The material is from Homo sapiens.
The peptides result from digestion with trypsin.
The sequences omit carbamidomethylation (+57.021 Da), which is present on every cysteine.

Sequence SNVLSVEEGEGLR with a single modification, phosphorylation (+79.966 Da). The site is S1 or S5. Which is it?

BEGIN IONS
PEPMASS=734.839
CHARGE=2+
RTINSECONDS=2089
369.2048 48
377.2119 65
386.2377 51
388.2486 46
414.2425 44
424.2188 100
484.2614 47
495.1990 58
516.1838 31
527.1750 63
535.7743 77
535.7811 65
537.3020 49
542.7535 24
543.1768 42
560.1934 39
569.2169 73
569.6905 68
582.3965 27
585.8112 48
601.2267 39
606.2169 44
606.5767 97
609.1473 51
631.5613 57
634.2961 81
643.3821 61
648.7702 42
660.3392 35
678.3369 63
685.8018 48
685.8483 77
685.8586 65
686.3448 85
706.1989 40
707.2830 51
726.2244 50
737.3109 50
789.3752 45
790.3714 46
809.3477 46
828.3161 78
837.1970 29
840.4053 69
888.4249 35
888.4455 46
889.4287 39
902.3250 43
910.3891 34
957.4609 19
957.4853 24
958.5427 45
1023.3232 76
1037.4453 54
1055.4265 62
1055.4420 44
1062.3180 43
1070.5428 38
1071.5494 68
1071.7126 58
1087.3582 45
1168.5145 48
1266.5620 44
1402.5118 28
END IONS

The site turns out to be S5: SNVLS[Phospho]VEEGEGLR. On the basis of b4 at 414.2425, y11^2+ at 634.2961 and y10 at 1168.5145, the site that fits is S5, not S1.

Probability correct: 0.99
Marked peaks: 386.24 (a4) | 414.24 (b4) | 535.77 (y10-H3PO4^2+) | 634.30 (y11^2+) | 660.34 (y6) | 685.85 (p-H3PO4^2+) | 686.34 (p-H3PO4^2+ 13C) | 789.38 (y7) | 809.35 (b7) | 840.41 (b8-H3PO4) | 888.45 (y8) | 957.46 (y9-H3PO4) | 1037.45 (y9-H2O) | 1055.44 (y9) | 1070.54 (y10-H3PO4) | 1168.51 (y10)